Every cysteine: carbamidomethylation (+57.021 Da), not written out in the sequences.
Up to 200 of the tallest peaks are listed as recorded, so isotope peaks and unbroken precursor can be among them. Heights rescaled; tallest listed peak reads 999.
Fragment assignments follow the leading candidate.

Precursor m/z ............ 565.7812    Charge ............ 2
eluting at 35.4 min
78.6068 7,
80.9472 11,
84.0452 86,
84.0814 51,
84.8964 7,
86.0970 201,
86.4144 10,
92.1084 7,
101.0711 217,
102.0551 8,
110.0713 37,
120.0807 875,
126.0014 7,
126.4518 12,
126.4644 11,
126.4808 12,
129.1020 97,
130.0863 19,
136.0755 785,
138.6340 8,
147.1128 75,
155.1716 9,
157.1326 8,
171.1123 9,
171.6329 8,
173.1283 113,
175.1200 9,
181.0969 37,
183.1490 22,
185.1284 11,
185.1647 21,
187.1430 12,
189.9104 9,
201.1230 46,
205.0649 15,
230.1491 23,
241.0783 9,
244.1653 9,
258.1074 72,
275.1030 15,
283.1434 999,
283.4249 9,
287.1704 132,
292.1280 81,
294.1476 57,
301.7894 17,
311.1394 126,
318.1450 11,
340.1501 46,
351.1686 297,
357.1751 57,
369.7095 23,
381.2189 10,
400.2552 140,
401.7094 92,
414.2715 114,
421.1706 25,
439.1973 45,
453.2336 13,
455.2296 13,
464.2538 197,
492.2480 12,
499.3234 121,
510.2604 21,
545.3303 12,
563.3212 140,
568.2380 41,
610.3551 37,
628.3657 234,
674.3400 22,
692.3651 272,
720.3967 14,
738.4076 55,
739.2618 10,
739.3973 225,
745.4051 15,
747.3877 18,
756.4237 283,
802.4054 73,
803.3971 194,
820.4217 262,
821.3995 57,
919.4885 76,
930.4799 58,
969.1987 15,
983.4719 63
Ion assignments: a2 = 283.1434; F immonium = 120.0807; Y immonium = 136.0755; y3 = 351.1686; y7-CH4SO = 756.4237; y6 = 692.3651; y7 = 820.4217; y6-CH4SO = 628.3657; Q immonium = 101.0711; L/I immonium = 86.0970; y4 = 464.2538; y7-NH3 = 803.3971; y4-CH4SO = 400.2552; y5 = 563.3212; y3-CH4SO = 287.1704; b2 = 311.1394; y5-CH4SO = 499.3234; y1-H2O = 129.1020; y7-H2O^2 = 401.7094; E-H2O immonium = 84.0452; YQ internal = 292.1280; y8-CH4SO = 919.4885; y1 = 147.1128; y7-H2O = 802.4054; QE internal = 258.1074; QEV internal = 357.1751; y2 = 294.1476; K-NH3 immonium = 84.0814; b3 = 439.1973; b4 = 568.2380; YQE internal = 421.1706; y2-CH4SO = 230.1491; y1-NH3 = 130.0863; GM(+15.99) internal = 205.0649; y8^2 = 492.2480; LGM(+15.99) internal = 318.1450; LG internal = 171.1123; E immonium = 102.0551
Likeliest peptide: FYQEVLGM(+15.99)K, 99%
PTMs: oxidation on M8; Precursor mass error: +0.1 ppm; Intensity explained: 83%; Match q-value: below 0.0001; Measured neutral mass: 1129.548 Da

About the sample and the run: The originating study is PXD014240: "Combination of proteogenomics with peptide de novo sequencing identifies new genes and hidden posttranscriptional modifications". Material from Sordaria macrospora was analysed. Enzyme: trypsin.